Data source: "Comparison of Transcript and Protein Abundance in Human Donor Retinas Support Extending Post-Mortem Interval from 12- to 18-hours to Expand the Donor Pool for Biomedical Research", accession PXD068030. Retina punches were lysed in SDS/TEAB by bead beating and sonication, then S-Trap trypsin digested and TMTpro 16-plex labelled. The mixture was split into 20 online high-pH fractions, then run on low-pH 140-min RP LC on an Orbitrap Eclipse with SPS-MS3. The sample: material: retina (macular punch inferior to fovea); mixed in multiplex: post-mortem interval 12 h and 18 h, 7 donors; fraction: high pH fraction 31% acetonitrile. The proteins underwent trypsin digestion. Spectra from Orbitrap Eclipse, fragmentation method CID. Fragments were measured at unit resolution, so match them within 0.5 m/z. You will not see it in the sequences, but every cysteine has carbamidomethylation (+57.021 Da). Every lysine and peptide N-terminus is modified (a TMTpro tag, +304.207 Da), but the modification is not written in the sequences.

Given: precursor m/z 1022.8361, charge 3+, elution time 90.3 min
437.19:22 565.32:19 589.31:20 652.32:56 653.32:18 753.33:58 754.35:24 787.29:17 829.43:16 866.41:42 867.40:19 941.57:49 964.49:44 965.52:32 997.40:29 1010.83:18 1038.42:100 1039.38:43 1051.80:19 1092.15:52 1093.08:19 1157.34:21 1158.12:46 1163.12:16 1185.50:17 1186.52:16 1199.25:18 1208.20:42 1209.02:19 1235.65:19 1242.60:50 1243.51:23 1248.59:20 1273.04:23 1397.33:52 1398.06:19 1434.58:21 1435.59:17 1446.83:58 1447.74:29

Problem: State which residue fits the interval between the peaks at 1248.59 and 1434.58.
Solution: With a residue mass of 186.08, tryptophan (W) matches the gap of 185.99.

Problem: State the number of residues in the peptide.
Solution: 25 residues.

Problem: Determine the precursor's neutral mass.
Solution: Applying (m/z − 1.00728) × 3 yields 3065.486 Da.

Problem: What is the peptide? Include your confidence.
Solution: QGVGSSSMPLWDFQGSTMLTSQYVR
Conf.: 99%

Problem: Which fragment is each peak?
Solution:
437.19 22 y3
565.32 19 y4
589.31 20 b3
652.32 56 y5
653.32 18 y5 isotope
753.33 58 y6
754.35 24 y6 isotope
787.29 17 ?
829.43 16 ?
866.41 42 y7
867.40 19 y7 isotope
941.57 49 b15^2+
964.49 44 ?
965.52 32 ?
997.40 29 y8
1010.83 18 ?
1038.42 100 b8
1039.38 43 b8 isotope
1051.80 19 ?
1092.15 52 b18-18^2+
1093.08 19 ?
1157.34 21 b19^2+
1158.12 46 ?
1163.12 16 ?
1185.50 17 y10
1186.52 16 y10 isotope
1199.25 18 b20-18^2+
1208.20 42 b20^2+
1209.02 19 ?
1235.65 19 ?
1242.60 50 y11
1243.51 23 y11 isotope
1248.59 20 b10
1273.04 23 ?
1397.33 52 b23^2+
1398.06 19 ?
1434.58 21 b11
1435.59 17 b11 isotope
1446.83 58 b24^2+
1447.74 29 ?

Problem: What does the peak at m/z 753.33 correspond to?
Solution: m/z 753.33 is due to y6, that is, the last 6 residues (TSQYVR), charge 1+.

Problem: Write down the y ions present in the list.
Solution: y3, y4, y5, y6, y7, y8, y10 and y11.

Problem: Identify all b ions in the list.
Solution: b3, b8, b10, b11, b15, b19, b20, b23 and b24.

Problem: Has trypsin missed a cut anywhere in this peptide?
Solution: Zero.